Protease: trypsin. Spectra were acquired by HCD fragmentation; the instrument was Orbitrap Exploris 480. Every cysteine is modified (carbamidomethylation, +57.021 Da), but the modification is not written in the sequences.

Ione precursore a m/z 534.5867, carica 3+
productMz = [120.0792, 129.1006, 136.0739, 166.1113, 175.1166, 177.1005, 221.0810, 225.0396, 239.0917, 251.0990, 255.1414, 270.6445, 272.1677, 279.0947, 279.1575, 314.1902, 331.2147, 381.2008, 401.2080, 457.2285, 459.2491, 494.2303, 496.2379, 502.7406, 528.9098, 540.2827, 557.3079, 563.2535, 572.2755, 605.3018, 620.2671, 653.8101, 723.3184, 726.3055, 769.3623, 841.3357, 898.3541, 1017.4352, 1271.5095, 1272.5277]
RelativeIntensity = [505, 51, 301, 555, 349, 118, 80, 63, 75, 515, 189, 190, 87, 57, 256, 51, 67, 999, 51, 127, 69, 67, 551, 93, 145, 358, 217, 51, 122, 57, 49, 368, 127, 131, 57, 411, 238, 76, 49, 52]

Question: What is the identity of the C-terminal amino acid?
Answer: Arginine, symbol R.

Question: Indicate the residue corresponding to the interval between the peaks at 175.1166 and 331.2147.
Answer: The observed gap, 156.0981, agrees with the residue mass of arginine (R), 156.1011.

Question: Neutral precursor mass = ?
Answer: That works out to 1600.738 Da: (m/z − 1.00728) × 3.

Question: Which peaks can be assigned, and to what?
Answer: y1 +R (175.1166), y2 +R (331.2147), y2^2 (166.1113), y4 +PE (557.3079), y4^2 (279.1575), y6^2 +GF (381.2008), y8^2 +QD (502.7406), y11^3 +YYR (496.2379), b2 +DY (279.0947), b5 +YRQ (726.3055), b6 +D (841.3357), b7 +G (898.3541), b10 +FPE (1271.5095), y2-NH3 (314.1902), y4-NH3 (540.2827), y4-NH3^2 (270.6445), y8-NH3^2 (494.2303), y9-NH3^2 (572.2755), y10-NH3^2 (653.8101), a2 (251.0990), internal YRQD (563.2535), imm F (120.0792), imm Y (136.0739)

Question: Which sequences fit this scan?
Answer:
  DYYRQDGFPERR 0.99